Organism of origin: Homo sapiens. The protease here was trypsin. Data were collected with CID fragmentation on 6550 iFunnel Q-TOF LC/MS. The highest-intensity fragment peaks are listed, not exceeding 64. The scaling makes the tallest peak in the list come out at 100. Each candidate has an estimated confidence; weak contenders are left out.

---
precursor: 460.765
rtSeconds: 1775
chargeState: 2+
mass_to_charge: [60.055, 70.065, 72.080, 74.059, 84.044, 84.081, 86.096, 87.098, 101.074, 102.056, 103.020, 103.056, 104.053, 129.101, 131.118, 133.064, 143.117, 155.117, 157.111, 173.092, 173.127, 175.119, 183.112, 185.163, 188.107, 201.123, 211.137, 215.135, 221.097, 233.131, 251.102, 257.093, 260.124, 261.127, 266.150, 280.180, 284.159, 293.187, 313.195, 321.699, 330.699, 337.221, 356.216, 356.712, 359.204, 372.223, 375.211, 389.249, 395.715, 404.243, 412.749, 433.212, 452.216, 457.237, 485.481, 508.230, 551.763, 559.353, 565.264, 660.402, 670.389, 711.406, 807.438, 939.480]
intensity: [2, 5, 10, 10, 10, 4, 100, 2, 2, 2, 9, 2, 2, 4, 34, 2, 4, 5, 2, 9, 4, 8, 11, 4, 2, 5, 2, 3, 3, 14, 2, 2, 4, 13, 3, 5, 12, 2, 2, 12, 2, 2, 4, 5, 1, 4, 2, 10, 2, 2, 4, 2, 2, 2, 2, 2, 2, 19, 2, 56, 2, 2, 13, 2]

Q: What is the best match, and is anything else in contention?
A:
  M(ox)LTASLLR (prob. 85%)

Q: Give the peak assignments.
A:
| m/z | ion |
|---|---|
| 74.059 | immonium T |
| 86.096 | immonium L/I |
| 87.098 | immonium L/I iso1 |
| 104.053 | immonium M |
| 173.092 | int. TA |
| 173.127 | int. SL-CO |
| 175.119 | y1 |
| 183.112 | int. SL-H2O |
| 201.123 | int. SL |
| 233.131 | a2 |
| 260.124 | int. TAS |
| 261.127 | b2 |
| 280.180 | y5++ |
| 321.699 | y6-H2O++ |
| 330.699 | y6++ |
| 433.212 | b4 |
| 559.353 | y5 |
| 660.402 | y6 |